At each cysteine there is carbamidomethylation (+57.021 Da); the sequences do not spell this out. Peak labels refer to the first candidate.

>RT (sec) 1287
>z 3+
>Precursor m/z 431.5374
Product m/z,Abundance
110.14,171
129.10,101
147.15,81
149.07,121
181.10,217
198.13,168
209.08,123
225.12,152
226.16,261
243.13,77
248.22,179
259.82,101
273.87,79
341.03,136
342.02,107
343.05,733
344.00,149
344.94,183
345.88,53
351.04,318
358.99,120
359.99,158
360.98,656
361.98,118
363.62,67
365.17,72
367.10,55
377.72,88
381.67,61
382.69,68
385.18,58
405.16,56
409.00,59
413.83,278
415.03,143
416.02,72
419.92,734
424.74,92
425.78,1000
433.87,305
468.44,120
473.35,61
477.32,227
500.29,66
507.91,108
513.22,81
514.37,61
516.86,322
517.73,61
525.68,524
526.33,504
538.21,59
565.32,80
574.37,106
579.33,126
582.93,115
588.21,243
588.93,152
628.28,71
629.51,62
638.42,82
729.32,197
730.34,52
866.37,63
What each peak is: 147.15 y1, 248.22 y2, 385.18 y3, 513.22 y4, 628.28 y5, 729.32 y6, 365.17 y6^2+, 866.37 y7, 433.87 y7^2+, 477.32 y8^2+, 525.68 y9^2+, 351.04 y9^3+, 582.93 y10^2+, 243.13 b2, 129.10 y1-H2O, 516.86 y9-H2O^2+, 225.12 b2-H2O, 226.16 b2-NH3, 381.67 b7-H2O^2+, 425.78 precursor-H2O^3+, 110.14 immonium H, 730.34 y6 M+1
Rank 1: QNPSHTDQHTK
Match probability: 99%
Molecular formula: C52H81N19O20
Theoretical neutral mass: 1291.5905 Da
Precursor error: -0.1 ppm
Intensity explained: 40%
Bond coverage: 10 of 10
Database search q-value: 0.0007
Neutral mass: 1291.590 Da
Order not shown by the fragments: none

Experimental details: The peptides come from proteins digested with trypsin. Method used for fragmentation: HCD. Expect fragment mass errors of up to 0.5 m/z.